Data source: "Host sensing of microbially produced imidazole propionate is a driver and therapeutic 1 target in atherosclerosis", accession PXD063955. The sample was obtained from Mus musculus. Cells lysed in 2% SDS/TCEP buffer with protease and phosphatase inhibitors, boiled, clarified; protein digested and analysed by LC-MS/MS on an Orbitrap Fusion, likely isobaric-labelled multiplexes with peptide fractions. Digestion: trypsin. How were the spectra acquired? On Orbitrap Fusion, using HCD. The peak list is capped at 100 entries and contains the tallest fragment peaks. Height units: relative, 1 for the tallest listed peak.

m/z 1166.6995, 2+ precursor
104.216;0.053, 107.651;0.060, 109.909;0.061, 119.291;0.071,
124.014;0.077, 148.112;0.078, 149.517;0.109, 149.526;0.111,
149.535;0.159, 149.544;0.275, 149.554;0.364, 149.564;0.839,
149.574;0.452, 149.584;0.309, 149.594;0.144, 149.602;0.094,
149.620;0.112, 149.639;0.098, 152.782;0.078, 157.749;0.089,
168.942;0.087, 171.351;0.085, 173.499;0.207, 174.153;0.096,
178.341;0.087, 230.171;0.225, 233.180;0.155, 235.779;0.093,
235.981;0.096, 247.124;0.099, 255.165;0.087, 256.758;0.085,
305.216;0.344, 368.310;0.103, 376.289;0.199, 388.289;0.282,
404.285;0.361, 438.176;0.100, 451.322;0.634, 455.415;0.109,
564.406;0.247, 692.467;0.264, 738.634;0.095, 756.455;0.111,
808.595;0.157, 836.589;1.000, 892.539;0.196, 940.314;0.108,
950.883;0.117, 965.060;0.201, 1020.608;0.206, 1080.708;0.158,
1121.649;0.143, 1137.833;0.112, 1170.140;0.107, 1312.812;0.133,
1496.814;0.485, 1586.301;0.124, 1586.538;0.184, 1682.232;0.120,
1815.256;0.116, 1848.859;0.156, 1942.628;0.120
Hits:
- [TMTpro]-VK[TMTpro]PFMTGAAEQIK[TMTpro], probability 99%
Precursor mass error: +1.6 ppm
Bond coverage: 10 of 12
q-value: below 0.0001
From protein: Translationally-controlled tumor protein (Tpt1, P63028)
Location: 111-123
Measured neutral mass: 2331.384 Da
Order not shown by the fragments: P3-F4, G7-A8
Fragment annotation:
ion	m/z
y1	451.322
y2	564.406
y3	692.467
y5	892.539
y7	1020.608
y8	1121.649
y11	1496.814
y12²⁺	965.060
b1	404.285
b2	836.589
b4	1080.708
b6	1312.812
b9²⁺	756.455
a1	376.289
a2	808.595
tag ion	305.216